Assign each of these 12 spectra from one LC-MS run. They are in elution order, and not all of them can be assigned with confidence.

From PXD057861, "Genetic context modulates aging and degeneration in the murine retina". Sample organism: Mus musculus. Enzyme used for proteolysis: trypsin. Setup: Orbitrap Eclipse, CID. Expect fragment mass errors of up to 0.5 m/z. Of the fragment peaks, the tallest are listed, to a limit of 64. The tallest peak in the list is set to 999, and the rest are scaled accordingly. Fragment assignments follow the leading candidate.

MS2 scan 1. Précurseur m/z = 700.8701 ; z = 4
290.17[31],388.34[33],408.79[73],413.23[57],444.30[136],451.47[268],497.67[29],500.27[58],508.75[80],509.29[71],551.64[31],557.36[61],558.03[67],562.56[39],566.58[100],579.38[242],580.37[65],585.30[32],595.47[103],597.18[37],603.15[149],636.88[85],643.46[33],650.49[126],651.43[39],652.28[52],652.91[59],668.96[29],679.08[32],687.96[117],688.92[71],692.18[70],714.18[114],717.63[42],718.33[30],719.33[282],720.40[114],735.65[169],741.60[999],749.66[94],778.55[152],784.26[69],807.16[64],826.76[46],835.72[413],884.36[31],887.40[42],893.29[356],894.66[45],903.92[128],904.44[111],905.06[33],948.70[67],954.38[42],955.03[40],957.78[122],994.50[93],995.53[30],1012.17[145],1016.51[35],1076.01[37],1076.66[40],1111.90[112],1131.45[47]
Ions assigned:
444.30	b6^2+
451.47	y1
508.75	b7^2+
579.38	y2
580.37	y2 M+1
650.49	y3
651.43	y3 M+1
652.28	b10^2+
687.96	b11^2+
714.18	y7^2+
719.33	b4
720.40	b4 M+1
749.66	y8^2+
778.55	y4
807.16	y9^2+
835.72	y10^2+
887.40	b6
893.29	y11^2+ or y5
903.92	b12^2+
957.78	y12^2+
994.50	y6
995.53	y6 M+1
1012.17	b14^2+
1016.51	b7
1076.01	b15^2+
1111.90	b16^2+
1131.45	b8
Candidate peptides: {"[TMTpro]-DANNPAEN[Deamidated]GDAK[TMTpro]TDQAQK[TMTpro]": "98%"}
Intensity explained: 53%
Species: Mus musculus

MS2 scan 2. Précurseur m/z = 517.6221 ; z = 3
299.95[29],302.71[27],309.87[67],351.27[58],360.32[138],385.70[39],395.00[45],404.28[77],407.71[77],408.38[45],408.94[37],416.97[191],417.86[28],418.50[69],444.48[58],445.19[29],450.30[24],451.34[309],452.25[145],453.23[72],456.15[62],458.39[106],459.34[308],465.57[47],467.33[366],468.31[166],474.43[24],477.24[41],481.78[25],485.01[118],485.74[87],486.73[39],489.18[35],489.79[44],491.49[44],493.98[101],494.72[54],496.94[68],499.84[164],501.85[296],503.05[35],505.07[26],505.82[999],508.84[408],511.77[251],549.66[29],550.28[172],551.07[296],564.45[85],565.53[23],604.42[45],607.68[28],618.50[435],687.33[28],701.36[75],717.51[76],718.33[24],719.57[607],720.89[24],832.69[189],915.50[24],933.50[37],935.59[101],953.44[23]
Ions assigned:
309.87	y6^2+
360.32	y7^2+ or y3-17
416.97	y8^2+
418.50	b1
458.39	b5-18^2+
467.33	b5^2+
474.43	y9^2+
508.84	b6^2+
511.77	precursor-18^3+
618.50	y6
719.57	y7 or b3
832.69	b4 or y8
Candidate peptides: {"[TMTpro]-LWDLTT[Dehydrated]GTTTR": "45%", "[TMTpro]-LWDLTTGTT[Dehydrated]TR": "15%", "[TMTpro]-LWDLTTGT[Dehydrated]TTR": "15%", "[TMTpro]-LWDLTTGTTT[Dehydrated]R": "15%"}
Species: Mus musculus

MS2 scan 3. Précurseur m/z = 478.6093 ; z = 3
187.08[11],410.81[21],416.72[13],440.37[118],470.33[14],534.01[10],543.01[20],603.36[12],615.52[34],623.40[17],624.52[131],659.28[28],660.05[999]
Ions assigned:
440.37	y8^2+ or b9^3+
543.01	b7^2+
615.52	b8-18^2+
624.52	b8^2+
660.05	b9^2+
Candidate peptides: {"[TMTpro]-IHFPLATYAP": "80%"}

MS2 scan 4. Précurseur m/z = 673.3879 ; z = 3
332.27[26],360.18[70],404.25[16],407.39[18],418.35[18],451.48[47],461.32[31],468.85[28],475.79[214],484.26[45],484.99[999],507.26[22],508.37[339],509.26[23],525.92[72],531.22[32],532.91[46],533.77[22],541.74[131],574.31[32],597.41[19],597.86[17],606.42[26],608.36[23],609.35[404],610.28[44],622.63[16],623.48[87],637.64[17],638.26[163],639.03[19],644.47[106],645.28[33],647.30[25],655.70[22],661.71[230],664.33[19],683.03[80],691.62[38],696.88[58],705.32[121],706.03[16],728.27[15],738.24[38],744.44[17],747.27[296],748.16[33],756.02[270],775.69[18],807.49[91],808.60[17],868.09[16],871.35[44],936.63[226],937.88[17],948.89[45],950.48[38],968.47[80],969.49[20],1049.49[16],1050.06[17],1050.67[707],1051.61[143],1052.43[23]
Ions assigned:
451.48	y1
475.79	y6-18^2+
484.99	y6^2+
508.37	y2
509.26	y2 M+1
525.92	b6^2+
541.74	y7^2+
574.31	b7^2+
606.42	y8^2+
609.35	y3
610.28	y3 M+1
644.47	b3
645.28	b3 M+1
705.32	b9^2+
756.02	b10^2+
807.49	b4
808.60	b4 M+1
871.35	y5
936.63	b5
968.47	y6
969.49	y6 M+1
1050.67	b6
1051.61	b6 M+1
Candidate peptides: {"[TMTpro]-IILYENPN[Deamidated]FTGK[TMTpro]": "95%"}
Intensity explained: 70%
Species: Mus musculus

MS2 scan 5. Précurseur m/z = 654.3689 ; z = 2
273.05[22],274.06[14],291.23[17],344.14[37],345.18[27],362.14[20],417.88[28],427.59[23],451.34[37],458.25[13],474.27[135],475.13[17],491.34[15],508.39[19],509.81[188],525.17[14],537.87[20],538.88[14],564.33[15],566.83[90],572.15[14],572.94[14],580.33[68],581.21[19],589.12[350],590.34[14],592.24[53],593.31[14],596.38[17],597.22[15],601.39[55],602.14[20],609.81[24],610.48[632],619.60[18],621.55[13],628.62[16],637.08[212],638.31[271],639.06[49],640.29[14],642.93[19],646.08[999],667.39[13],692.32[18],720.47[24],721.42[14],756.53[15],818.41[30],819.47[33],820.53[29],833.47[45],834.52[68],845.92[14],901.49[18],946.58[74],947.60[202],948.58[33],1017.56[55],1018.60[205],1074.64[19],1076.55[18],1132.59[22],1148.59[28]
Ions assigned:
273.05	y3-18
344.14	y4-18
592.24	b2
593.31	b2 M+1
720.47	b3
721.42	b3 M+1
833.47	b4
946.58	b5
1017.56	b6
Candidate peptides: {"[TMTpro]-WTQLLANSA": "90%"}
Intensity explained: 7%
Species: Mus musculus

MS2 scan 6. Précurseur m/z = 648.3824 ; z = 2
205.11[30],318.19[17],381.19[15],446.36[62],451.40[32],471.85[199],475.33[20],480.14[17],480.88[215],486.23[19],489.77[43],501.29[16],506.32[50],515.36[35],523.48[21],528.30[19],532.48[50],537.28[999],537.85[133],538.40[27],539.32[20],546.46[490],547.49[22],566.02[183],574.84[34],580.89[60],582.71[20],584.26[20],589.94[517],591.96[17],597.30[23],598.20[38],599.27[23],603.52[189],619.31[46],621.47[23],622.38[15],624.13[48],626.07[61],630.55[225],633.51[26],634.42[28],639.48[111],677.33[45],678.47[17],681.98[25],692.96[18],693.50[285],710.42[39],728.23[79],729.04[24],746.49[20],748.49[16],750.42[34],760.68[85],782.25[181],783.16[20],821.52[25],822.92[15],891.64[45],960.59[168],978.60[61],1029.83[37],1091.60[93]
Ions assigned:
205.11	y2
475.33	b2
506.32	y5
546.46	b3
547.49	b3 M+1
603.52	y6
639.48	precursor-18^2+
693.50	b4
750.42	y7
821.52	y8
891.64	b6
960.59	b7-18
978.60	b7
1091.60	b8
Candidate peptides: {"[TMTpro]-GIAFPTSISV": "99%"}
Intensity explained: 29%
Species: Mus musculus

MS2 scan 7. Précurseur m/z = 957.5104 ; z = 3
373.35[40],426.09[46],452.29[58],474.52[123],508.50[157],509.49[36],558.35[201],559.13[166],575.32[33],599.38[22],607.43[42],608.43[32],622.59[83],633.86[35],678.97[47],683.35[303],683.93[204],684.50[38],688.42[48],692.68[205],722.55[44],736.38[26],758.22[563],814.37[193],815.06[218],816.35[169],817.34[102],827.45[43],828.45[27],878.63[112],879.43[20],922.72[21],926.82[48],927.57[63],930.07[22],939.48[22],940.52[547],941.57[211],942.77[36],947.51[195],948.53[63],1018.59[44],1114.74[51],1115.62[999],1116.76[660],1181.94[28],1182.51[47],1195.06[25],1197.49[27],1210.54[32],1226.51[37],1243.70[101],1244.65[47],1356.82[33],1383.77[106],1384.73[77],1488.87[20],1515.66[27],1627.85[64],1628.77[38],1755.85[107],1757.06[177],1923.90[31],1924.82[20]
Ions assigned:
452.29	b1
474.52	y6^2+
508.50	y2
509.49	y2 M+1
558.35	y8^2+
607.43	y3
622.59	y9^2+
678.97	y10^2+
692.68	b9^2+
722.55	y4
758.22	b10^2+
814.37	b11^2+
827.45	b4
878.63	b12^2+
940.52	b5
941.57	b5 M+1
947.51	y6
948.53	y6 M+1
1018.59	y7
1115.62	y8
1116.76	y8 M+1
1197.49	b7
1243.70	y9
1244.65	y9 M+1
1356.82	y10
1383.77	b9
1384.73	b9 M+1
1627.85	b11
1628.77	b11 M+1
1755.85	b12
1923.90	b14
1924.82	b14 M+1
Candidate peptides: {"[TMTpro]-FPDYLPC[Carbamidomethyl]SVMLQPAPQDVGK[TMTpro]": "99%"}
Intensity explained: 71%
Species: Mus musculus

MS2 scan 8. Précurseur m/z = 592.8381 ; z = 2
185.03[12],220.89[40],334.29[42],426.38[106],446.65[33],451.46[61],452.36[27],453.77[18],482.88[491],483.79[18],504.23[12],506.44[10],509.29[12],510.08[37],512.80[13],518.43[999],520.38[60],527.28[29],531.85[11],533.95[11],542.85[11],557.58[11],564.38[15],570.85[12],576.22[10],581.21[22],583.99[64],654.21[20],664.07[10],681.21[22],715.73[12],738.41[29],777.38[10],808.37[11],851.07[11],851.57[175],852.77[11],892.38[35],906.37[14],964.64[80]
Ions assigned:
334.29	y3
583.99	precursor-18^2+
681.21	b4
738.41	b5
851.57	b6
852.77	b6 M+1
964.64	b7
Candidate peptides: {"[TMTpro]-FTGAGILAM": "85%"}
Intensity explained: 16%
Species: Mus musculus

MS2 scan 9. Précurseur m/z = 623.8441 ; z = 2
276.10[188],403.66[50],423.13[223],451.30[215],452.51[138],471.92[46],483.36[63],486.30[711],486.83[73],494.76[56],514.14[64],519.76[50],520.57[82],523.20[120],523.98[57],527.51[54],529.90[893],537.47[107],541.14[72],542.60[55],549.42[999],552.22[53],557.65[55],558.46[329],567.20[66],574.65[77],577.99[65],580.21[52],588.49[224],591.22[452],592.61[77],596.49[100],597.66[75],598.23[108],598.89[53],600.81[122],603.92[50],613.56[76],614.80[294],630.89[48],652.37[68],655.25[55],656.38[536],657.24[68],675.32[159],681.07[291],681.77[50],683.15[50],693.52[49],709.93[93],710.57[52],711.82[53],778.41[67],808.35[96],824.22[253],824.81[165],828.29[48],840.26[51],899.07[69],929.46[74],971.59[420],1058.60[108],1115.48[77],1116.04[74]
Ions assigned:
276.10	y3
423.13	y4
591.22	y6
614.80	precursor-18^2+
656.38	b3
657.24	b3 M+1
971.59	b6
1058.60	b7
1115.48	b8
Candidate peptides: {"[TMTpro]-FGFPAFSGI": "99%"}
Intensity explained: 24%
Species: Mus musculus

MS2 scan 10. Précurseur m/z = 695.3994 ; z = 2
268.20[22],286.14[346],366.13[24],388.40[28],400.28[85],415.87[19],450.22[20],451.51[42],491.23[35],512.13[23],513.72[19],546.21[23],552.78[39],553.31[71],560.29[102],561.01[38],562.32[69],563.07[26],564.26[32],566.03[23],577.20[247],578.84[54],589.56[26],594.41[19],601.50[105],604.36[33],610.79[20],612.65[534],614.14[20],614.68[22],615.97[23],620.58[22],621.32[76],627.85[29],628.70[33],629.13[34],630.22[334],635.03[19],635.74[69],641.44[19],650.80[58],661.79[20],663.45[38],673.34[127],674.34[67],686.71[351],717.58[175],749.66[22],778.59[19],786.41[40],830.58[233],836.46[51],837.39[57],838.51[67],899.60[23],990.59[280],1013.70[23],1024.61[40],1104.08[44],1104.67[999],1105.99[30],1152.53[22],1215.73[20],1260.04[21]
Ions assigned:
268.20	y3-18
286.14	y3
400.28	y4
491.23	b1
560.29	y5
604.36	b2
673.34	y6
674.34	y6 M+1
686.71	precursor-18^2+
717.58	b3
786.41	y7
830.58	b4
899.60	y8
990.59	b5
1104.67	b6
Candidate peptides: {"[TMTpro]-WLLLC[Carbamidomethyl]NPGL": "99%"}
Intensity explained: 52%

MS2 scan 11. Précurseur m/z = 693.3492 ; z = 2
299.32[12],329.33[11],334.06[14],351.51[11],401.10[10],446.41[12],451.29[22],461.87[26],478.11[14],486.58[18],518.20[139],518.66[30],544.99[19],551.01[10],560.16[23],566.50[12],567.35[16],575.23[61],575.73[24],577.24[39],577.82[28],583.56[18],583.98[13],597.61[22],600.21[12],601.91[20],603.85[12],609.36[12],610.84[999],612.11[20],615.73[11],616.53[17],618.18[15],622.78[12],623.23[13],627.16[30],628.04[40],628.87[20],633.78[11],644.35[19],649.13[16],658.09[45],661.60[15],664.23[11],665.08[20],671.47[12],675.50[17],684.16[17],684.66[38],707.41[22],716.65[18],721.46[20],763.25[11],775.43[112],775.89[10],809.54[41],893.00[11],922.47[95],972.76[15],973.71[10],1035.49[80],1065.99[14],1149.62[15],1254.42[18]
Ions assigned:
610.84	y5
628.04	b2
628.87	b2 M+1
775.43	b3
922.47	b4
1035.49	b5
Candidate peptides: {"[TMTpro]-C[Carbamidomethyl]YFFLNAF": "95%"}
Intensity explained: 53%
Species: Mus musculus

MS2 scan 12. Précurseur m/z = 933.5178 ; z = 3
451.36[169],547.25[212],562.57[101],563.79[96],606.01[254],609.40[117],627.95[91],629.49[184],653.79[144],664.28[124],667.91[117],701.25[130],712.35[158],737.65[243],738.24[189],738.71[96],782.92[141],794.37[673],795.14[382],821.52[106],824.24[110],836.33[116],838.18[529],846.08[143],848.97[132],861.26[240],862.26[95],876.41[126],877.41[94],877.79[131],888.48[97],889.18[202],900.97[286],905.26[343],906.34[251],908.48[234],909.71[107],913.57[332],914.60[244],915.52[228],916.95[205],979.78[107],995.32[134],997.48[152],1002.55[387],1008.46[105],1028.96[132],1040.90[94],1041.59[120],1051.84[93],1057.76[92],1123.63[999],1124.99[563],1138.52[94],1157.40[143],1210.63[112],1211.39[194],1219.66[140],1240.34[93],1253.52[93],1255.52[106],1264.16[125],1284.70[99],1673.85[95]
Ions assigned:
451.36	y1
562.57	y7^2+
606.01	y8^2+
664.28	b9^2+
738.24	b10^2+
794.37	b11^2+
838.18	b12^2+
1123.63	y7
1210.63	y8
Candidate peptides: {"[TMTpro]-LFQSEALYAFLSPSPDYLK[TMTpro] isolated at M+1": "60%"}